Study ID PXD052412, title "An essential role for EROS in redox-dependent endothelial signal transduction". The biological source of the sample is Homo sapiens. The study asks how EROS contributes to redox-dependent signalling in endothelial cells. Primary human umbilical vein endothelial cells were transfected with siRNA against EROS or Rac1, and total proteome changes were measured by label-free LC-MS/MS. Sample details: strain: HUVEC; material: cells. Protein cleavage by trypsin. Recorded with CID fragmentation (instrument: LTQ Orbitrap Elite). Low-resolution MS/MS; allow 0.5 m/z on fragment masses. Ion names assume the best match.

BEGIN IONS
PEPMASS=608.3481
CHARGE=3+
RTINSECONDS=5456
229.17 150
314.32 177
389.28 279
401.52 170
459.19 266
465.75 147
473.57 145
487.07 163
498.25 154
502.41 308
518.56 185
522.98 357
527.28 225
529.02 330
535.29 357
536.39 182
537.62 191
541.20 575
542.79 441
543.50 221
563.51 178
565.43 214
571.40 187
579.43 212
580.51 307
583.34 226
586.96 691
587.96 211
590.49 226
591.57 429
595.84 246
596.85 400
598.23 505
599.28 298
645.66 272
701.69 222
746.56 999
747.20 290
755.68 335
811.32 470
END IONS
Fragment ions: -
Assignment: not identified
Precursor neutral mass: 1822.022 Da